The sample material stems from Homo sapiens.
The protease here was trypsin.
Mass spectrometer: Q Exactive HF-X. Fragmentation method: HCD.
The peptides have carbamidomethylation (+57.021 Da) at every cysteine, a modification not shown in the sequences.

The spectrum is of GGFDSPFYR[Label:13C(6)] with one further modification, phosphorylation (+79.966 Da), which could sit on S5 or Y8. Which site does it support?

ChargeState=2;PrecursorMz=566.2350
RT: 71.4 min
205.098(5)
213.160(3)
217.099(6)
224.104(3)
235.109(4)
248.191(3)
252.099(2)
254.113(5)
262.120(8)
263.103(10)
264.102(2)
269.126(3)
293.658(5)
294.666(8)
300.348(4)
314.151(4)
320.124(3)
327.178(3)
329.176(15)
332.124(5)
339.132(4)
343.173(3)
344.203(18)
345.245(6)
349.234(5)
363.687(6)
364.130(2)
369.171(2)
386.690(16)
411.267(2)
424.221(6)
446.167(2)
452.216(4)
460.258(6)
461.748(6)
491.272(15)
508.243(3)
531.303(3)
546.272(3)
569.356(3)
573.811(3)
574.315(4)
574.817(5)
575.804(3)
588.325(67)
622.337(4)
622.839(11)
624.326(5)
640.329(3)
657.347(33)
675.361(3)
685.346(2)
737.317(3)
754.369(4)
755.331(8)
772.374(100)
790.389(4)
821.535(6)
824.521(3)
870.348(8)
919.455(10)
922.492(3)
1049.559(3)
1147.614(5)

Modification at S5 explains y2 at 344.203, y3 at 491.272 and y4 at 588.325; modification at Y8 does not. Site assignment: S5 (GGFDS[Phospho]PFYR[Label:13C(6)]).

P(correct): 99%
Annotation: 205.098 (GF internal), 235.109 (FD-CO internal), 262.120 (b3), 263.103 (FD internal), 294.666 (y4 2+), 320.124 (GFD internal), 327.178 (y2-NH3), 329.176 (y5-H3PO4 2+), 344.203 (y2), 386.690 (y6-H3PO4 2+), 446.167 (b5-H3PO4), 491.272 (y3), 588.325 (y4), 657.347 (y5-H3PO4), 737.317 (y5-H2O), 755.331 (y5), 772.374 (y6-H3PO4), 870.348 (y6)